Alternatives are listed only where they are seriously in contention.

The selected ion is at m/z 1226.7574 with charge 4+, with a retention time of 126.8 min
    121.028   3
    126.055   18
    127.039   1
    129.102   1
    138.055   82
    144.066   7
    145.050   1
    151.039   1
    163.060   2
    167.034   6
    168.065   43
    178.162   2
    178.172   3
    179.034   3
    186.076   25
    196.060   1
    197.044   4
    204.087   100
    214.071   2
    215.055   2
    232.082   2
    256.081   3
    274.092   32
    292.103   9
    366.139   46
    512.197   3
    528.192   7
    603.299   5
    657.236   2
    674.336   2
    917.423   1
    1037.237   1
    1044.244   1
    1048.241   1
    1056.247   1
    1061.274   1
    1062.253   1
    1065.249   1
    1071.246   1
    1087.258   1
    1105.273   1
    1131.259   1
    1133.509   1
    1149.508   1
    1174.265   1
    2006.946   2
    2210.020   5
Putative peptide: AVISMLNETMNEAPEETK plus an N-glycan near 2895 Da; its composition is open, taking the precursor as the M+2 isotope peak
Conf.: strong, 90%
Precursor neutral mass: 4903.000 Da
Interpreted peaks: 129.102 y1-H2O, 138.055 ox HexNAc fragment, 144.066 ox HexNAc fragment, 168.065 ox HexNAc-2H2O, 186.076 ox HexNAc-H2O, 204.087 ox HexNAc, 274.092 ox NeuAc-H2O, 292.103 ox NeuAc, 366.139 ox HexHexNAc, 512.197 ox HexHexNAcFuc, 528.192 ox Hex2HexNAc, 603.299 y5, 657.236 ox HexHexNAcNeuAc, 674.336 y6, 917.423 y8, 1149.508 y10, 2006.946 Y0, 2210.020 Y1

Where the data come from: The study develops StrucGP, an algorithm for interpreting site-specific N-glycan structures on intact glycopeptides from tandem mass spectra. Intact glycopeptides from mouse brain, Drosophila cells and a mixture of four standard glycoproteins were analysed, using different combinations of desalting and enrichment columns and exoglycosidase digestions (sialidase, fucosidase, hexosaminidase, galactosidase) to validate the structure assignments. Enzymatic digestion was performed using trypsin. Instrument and fragmentation method: Orbitrap Fusion Lumos, HCD.